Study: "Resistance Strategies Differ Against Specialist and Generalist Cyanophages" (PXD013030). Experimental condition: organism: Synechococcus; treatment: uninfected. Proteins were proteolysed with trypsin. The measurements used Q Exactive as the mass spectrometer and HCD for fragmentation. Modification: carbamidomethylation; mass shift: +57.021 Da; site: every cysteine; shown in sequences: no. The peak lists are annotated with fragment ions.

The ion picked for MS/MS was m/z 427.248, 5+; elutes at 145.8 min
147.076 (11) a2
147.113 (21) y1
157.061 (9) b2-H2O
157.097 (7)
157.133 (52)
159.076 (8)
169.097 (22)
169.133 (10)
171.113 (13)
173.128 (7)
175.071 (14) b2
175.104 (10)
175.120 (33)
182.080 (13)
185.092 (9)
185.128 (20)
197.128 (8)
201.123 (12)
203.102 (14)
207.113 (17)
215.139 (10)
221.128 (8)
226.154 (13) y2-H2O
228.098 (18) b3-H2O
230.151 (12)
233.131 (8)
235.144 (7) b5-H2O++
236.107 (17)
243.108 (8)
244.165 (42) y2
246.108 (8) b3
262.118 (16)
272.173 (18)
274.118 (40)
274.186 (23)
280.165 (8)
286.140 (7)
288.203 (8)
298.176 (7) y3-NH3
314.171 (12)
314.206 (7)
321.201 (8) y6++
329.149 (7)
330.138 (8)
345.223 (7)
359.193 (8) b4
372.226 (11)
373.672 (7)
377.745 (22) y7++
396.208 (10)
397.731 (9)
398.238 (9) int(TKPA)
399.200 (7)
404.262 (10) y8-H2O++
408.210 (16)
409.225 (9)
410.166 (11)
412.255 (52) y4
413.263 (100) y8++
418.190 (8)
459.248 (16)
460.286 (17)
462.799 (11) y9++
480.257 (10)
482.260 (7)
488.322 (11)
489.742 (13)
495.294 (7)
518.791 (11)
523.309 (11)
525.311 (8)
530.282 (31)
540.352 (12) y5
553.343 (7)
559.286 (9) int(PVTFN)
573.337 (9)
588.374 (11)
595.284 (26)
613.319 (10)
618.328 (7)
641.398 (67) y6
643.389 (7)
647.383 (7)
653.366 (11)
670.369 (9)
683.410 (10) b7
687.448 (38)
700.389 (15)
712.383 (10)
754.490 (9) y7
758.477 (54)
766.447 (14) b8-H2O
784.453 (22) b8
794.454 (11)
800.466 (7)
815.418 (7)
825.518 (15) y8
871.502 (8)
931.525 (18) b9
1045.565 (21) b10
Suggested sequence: SSAIKPVTFNYVALTKPAPK - near certain, 99%
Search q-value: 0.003; Precursor neutral mass: 2131.204 Da; Cleavage: one end was not made by the enzyme; Residues whose order the peaks leave open: K5-V7, P17-A18